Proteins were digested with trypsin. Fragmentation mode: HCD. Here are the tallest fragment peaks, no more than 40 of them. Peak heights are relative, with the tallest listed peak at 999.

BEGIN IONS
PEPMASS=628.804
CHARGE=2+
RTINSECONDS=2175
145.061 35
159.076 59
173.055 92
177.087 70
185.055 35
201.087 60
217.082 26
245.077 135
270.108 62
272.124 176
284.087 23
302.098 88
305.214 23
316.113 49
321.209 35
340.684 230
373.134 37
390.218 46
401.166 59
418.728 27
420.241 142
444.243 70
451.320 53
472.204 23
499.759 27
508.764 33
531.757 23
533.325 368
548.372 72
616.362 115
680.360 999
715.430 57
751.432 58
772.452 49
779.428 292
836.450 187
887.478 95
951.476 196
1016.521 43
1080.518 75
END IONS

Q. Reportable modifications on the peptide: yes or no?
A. Yes, it carries a TMTpro tag on the N-terminus and oxidation on M3.

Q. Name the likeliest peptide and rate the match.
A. (+304.21)-DLM(+15.99)VGDEAS, probability 99%

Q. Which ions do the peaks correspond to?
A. 145.06 is int(GD-CO); 159.08 is y2-H2O; 173.06 is int(GD); 177.09 is y2; 201.09 is int(EA); 217.08 is int(DE-CO); 245.08 is int(DE); 272.12 is int(VGD); 284.09 is int(GDE-H2O); 302.10 is int(GDE); 305.21 is intact tag; 316.11 is int(DEA); 373.13 is int(GDEA); 401.17 is int(VGDE); 420.24 is b1; 533.33 is b2; 616.36 is b3-CH4SO; 680.36 is b3; 715.43 is b4-CH4SO; 751.43 is a4; 772.45 is b5-CH4SO; 779.43 is b4; 836.45 is b5; 887.48 is b6-CH4SO; 951.48 is b6; 1016.52 is b7-CH4SO; 1080.52 is b7

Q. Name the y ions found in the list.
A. y2.

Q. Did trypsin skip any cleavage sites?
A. No missed cleavages.

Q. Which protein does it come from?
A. Actin-related protein 2 (Actr2, P61161), residues 54 to 62 (not unique: other genes encoding it, 1).